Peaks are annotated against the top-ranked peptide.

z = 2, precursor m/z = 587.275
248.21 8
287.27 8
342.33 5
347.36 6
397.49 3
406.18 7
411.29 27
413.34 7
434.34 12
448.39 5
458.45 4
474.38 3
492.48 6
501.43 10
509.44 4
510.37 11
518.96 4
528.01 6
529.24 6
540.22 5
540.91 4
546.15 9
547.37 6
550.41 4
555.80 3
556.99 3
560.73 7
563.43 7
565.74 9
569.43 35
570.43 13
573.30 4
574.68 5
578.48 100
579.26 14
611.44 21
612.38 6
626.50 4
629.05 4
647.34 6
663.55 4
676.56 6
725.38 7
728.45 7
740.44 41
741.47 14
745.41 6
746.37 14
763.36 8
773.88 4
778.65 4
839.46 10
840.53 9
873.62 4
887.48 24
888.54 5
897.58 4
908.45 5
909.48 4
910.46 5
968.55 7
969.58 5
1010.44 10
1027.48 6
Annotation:
- 248.21: y2 +TK
- 411.29: y3 +Y
- 510.37: y4 +V
- 611.44: y5 +T
- 740.44: y6 +E
- 887.48: y7 +F
- 501.43: y8²⁺ +N
- 287.27: b3 +DGN
- 434.34: b4 +F
- 763.36: b7 +ETV
- 1027.48: b9 +YT
- 647.34: b6-NH3
- 745.41: b7-H2O
- 746.37: b7-NH3
- 908.45: b8-H2O
- 1010.44: b9-NH3
- 406.18: a4
- 578.48: p-H2O²⁺
- 612.38: y5+i
- 741.47: y6+i
- 888.54: y7+i
Top candidate: DGNFETVYTK [99%]
Modifications: none
Theoretical neutral mass: 1172.5350 Da
Share of listed intensity explained: 55%
Cleavages seen: 8 of 9
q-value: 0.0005
Neutral mass: 1172.535 Da
Order not shown by the fragments: D1-G2

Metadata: Species in the dataset: Bathymodiolus thermophilus and Bathymodiolus azoricus. Sample details: material: gill tissue. The digestion used trypsin. MS2 resolution: low (0.5 m/z tolerance).